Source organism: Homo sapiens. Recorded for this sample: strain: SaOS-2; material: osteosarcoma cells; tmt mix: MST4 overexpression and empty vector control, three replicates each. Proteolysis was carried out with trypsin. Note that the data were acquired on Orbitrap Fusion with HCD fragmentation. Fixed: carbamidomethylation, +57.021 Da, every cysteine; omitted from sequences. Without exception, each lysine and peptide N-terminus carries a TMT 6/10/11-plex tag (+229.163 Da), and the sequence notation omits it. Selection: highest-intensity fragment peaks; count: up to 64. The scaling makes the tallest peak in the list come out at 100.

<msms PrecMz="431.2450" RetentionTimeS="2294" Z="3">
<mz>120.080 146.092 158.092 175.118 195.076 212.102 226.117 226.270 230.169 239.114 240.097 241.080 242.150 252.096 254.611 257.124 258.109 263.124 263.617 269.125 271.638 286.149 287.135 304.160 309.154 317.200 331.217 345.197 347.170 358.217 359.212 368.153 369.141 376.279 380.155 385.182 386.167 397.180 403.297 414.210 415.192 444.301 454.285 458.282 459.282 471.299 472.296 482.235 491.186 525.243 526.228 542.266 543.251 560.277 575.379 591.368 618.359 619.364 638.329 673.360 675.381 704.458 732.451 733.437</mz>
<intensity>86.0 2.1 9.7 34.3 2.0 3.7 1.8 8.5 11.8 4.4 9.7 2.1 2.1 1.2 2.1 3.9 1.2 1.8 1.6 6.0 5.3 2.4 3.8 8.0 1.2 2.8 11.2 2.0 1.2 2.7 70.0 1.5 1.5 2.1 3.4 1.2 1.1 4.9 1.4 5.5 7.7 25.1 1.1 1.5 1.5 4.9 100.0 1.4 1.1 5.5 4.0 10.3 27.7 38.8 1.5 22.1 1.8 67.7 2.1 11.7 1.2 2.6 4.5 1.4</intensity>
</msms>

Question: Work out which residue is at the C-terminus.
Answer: R, that is, arginine.

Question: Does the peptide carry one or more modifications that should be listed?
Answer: No, nothing to report.

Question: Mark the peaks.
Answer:
472.296,b2
120.080,imm F
359.212,b1
619.364,b3
560.277,y4
175.118,y1
543.251,y4-NH3
444.301,a2
591.368,a3
230.169,cleaved tag
673.360,y5
331.217,a1
542.266,y4-H2O
240.097,internal QE-H2O
158.092,y1-NH3
304.160,y2
415.192,y3-NH3
414.210,y3-H2O
271.638,y4-H2O(2+)
732.451,b4
257.124,internal QQ
287.135,y2-NH3
704.458,a4
286.149,y2-H2O
242.150,internal IQ
368.153,internal QQE-H2O
258.109,internal QE
454.285,b2-H2O
386.167,internal QQE

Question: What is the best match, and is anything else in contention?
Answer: ELFIQQER
Certainty: almost certain, 98%
Other contenders: nothing close

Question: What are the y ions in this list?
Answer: y1, y2, y4 and y5.